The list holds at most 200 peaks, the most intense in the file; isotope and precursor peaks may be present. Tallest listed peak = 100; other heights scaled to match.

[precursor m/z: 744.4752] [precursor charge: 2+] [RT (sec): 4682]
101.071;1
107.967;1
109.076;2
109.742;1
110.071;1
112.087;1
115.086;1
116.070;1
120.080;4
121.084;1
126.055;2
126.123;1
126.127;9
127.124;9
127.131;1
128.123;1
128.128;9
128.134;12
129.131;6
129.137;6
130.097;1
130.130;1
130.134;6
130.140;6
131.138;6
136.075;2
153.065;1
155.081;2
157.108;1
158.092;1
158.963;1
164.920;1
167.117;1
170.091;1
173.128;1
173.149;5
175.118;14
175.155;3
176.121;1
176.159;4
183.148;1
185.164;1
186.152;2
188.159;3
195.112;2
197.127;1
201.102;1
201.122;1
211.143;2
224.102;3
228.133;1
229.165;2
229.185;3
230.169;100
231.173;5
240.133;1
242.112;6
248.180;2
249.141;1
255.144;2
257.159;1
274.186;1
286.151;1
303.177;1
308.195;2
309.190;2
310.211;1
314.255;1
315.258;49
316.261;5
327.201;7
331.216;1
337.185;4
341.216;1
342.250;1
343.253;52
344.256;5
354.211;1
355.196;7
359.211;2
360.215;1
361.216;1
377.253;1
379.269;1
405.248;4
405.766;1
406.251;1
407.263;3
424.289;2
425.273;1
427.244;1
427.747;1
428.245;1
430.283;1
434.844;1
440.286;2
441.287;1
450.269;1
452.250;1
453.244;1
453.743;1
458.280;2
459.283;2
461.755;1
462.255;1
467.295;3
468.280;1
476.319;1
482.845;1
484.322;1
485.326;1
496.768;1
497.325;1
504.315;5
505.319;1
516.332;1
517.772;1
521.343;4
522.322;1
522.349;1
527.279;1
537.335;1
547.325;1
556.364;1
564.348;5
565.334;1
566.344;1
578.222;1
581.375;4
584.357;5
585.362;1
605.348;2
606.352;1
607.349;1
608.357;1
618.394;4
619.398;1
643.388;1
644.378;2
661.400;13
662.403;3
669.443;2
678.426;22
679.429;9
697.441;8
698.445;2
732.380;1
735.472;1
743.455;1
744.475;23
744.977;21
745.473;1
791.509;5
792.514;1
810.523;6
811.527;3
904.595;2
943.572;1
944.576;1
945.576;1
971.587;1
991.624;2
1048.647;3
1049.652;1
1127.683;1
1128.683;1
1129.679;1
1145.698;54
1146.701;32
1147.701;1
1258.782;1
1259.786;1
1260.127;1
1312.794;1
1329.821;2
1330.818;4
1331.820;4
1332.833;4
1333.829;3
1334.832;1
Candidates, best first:
1. (+229.16)-IPGSIIPPPLVR | firm, 99%
Mods: a TMT 6/10/11-plex tag on the N-terminus
Monoisotopic mass: 1486.9438 Da
Precursor error: -5.4 ppm
Matched intensity: 81%
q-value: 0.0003
Source protein: Transcriptional repressor p66 alpha (Gatad2a, Q8CHY6)
Residues: 210-221
Species: Mus musculus
Neutral mass: 1486.936 Da
Residues whose order the peaks leave open: P9-L10
Ion assignments:
mz,ion
112.087,immonium R-NH3
126.123,reporter ion
126.127,reporter ion
127.124,reporter ion
127.131,reporter ion
128.123,reporter ion
128.128,reporter ion
128.134,reporter ion
129.131,reporter ion
129.137,reporter ion
130.130,reporter ion
130.134,reporter ion
130.140,reporter ion
131.138,reporter ion
155.081,internal-PG
157.108,y1-H2O
158.092,y1-NH3
167.117,internal-PP-CO
173.128,internal-SI-CO
175.118,y1
176.121,y1 iso1
183.148,internal-IP-CO
195.112,internal-PP
201.122,internal-SI
211.143,internal-IP
224.102,internal-PGS-H2O
230.169,tag ion
231.173,tag ion iso1
242.112,internal-PGS
257.159,y2-NH3
274.186,y2
308.195,internal-IPP
310.211,internal-PLV
315.258,a1
316.261,a1 iso1
343.253,b1
344.256,b1 iso1
355.196,internal-PGSI
405.248,internal-IPPP
406.251,internal-IPPP iso1
407.263,internal-PPLV
467.295,y4-NH3
468.280,internal-PGSII
484.322,y4
485.326,y4 iso1
497.325,b3
504.315,internal-PPPLV
505.319,internal-PPPLV iso1
556.364,a4
564.348,y5-NH3
565.334,internal-PGSIIP
581.375,y5
584.357,b4
585.362,b4 iso1
661.400,y6-NH3
662.403,y6-NH3 iso1
669.443,a5
678.426,y6
679.429,y6 iso1
697.441,b5
698.445,b5 iso1
735.472,p-H2O²⁺
744.475,p²⁺
744.977,p²⁺ iso1
745.473,p²⁺ iso2
791.509,y7
792.514,y7 iso1
810.523,b6
811.527,b6 iso1
904.595,y8
991.624,y9
1048.647,y10
1049.652,y10 iso1
1127.683,y11-H2O
1128.683,y11-H2O iso1
1129.679,y11-H2O iso2
1145.698,y11
1146.701,y11 iso1
1147.701,y11 iso2

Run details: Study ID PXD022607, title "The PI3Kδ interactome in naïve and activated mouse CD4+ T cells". The biological material was derived from Mus musculus. Conditions of this sample: material: CD4+ T cell blasts; extract: streptavidin affinity purification; mixed: p110δ-AviTag vs control pull-down, unstimulated vs TCR-stimulated. The enzyme used for digestion was trypsin. The measurements used Q Exactive Plus as the mass spectrometer and HCD for fragmentation.